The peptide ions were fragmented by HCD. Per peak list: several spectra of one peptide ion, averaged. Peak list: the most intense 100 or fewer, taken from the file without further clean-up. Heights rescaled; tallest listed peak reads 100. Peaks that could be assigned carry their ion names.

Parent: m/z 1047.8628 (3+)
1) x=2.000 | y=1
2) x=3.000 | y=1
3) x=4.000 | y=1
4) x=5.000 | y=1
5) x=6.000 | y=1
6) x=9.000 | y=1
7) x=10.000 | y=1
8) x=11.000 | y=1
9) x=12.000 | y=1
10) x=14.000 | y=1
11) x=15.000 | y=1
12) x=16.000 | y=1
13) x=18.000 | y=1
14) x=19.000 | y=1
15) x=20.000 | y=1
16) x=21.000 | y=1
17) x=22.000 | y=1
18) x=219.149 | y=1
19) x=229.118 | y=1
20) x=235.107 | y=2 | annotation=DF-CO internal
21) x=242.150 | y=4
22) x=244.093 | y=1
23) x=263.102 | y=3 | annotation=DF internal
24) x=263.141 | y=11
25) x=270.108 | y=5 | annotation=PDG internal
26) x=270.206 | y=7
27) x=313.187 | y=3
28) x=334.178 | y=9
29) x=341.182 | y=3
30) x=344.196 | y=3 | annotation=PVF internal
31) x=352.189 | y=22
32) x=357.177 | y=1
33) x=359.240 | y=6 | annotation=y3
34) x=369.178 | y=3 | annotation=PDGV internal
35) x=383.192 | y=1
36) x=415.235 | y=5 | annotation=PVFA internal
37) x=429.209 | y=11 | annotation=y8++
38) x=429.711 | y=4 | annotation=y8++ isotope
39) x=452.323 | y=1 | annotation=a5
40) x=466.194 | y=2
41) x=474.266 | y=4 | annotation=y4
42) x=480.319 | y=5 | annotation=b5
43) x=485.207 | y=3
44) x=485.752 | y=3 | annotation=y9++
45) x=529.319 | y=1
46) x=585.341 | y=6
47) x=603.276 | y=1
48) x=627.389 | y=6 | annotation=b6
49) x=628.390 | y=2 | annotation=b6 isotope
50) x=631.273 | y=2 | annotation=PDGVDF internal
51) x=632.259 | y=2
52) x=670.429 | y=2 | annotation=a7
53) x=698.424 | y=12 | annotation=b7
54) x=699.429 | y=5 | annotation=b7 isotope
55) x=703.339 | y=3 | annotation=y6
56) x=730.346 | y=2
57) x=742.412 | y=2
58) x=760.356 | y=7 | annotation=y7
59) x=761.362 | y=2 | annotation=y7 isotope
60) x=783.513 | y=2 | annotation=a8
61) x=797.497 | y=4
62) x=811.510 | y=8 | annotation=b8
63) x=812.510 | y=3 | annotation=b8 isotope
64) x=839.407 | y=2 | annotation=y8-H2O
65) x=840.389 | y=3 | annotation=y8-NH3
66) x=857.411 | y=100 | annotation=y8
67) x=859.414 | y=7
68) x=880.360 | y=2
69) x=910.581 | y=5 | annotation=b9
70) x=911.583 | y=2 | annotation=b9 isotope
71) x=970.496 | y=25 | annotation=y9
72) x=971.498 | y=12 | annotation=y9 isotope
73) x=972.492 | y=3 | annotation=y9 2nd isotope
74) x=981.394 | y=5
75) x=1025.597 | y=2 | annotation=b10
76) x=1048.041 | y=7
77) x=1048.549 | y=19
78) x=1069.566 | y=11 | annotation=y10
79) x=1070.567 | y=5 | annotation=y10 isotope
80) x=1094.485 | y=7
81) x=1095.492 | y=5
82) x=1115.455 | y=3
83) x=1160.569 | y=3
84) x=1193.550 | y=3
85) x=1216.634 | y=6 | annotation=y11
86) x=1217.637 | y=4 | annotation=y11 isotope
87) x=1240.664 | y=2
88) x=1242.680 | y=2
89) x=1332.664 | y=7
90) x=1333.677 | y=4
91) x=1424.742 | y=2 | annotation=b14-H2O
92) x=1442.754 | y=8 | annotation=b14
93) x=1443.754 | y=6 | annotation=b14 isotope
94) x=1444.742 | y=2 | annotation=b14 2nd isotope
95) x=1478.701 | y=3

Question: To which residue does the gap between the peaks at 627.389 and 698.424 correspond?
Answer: A gap of 71.035 fits alanine (A), residue mass 71.037.

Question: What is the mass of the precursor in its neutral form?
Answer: With 1.00728 as the proton mass, (m/z − 1.00728) × 3 = 3140.567 Da.

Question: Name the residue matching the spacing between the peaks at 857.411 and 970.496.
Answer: The observed gap, 113.085, agrees with the residue mass of leucine or isoleucine (L/I), 113.084.

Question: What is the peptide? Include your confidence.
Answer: LGIPVFAIVDTNSDPDGVDFVIPGNDDAIR (99%)

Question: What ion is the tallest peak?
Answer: m/z 857.411 represents y8, namely the last 8 residues (PGNDDAIR), charge 1+.

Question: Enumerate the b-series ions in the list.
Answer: b5, b6, b7, b8, b9, b10 and b14.

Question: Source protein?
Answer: Small ribosomal subunit protein uS2 (rpsB, P0A7V0), residues 179 to 208.